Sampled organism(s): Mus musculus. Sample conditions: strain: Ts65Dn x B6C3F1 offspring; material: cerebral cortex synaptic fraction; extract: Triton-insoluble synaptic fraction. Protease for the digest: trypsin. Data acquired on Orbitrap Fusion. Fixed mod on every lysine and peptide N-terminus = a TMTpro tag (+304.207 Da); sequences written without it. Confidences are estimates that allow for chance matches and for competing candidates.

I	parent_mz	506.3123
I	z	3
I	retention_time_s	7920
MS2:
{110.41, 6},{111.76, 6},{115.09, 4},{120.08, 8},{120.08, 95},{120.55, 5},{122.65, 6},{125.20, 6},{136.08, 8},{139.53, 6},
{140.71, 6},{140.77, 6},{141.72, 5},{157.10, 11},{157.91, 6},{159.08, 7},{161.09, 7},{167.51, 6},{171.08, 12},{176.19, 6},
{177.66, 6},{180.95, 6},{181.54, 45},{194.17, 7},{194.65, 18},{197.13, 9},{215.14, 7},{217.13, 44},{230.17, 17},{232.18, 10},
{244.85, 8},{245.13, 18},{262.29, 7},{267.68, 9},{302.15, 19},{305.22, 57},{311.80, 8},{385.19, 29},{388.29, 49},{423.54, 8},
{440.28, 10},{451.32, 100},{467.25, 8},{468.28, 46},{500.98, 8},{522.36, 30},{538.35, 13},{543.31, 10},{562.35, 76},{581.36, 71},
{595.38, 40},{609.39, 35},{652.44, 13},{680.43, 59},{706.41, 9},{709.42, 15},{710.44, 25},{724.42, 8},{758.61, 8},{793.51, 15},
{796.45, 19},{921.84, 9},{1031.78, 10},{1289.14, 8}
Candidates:
  YIVLEGSK	99%
Monoisotopic mass: 1515.9158 Da
Precursor error: -0.5 ppm
Matched intensity: 36%
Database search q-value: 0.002
Protein: Citron Rho-interacting kinase (Cit, P49025)
Location: 1493-1500
Protein's organism: Mus musculus
Observed mass: 1515.915 Da
Residues the ladder does not order: none
Peak identities:
451.32,y1
538.35,y2
595.38,y3
724.42,y4
468.28,b1
581.36,b2
680.43,b3
793.51,b4
706.41,y4-H2O
440.28,a1
652.44,a3
136.08,imm. Y
305.22,intact tag